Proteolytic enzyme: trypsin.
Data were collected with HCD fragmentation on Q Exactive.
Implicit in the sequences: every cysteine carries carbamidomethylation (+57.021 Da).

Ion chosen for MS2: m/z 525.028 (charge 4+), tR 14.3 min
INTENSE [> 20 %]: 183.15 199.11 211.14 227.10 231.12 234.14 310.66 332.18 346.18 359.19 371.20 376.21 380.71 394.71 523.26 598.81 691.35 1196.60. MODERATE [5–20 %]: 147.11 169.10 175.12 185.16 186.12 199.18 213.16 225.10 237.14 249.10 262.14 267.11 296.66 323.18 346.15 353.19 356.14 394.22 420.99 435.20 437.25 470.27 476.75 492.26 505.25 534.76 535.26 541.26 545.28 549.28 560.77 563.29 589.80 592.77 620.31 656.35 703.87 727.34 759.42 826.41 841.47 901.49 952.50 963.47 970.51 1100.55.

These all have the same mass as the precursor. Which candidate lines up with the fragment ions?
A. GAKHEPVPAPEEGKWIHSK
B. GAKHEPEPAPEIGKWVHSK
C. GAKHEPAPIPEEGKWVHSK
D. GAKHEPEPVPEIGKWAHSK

C fits best.

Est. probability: 0.99
Annotation:
ion	m/z
y1	147.11
y2	234.14
y3	371.20
y4	470.27
y5	656.35
y7	841.47
y8	970.51
y10	1196.60
y10(2+)	598.81
y12(2+)	703.87
b4	394.22
b5	523.26
b5(2+)	262.14
b6	620.31
b6(2+)	310.66
b7	691.35
b7(2+)	346.18
b7(3+)	231.12
b8(2+)	394.71
b9	901.49
y3-18	353.19
y8-18	952.50
y8-18(2+)	476.75
y10-18(2+)	589.80
b4-18	376.21
b5-18	505.25
internal-PA	169.10
internal-PI-28	183.15
internal-GK	186.12
internal-EP-28	199.11
internal-PI	211.14
internal-HS	225.10
internal-EP	227.10
internal-VH	237.14
internal-HE-18	249.10
internal-HE	267.11
internal-PEE	356.14
internal-HEPA	435.20
internal-KHEP	492.26
internal-PEEGK	541.26
internal-PEEGKW	727.34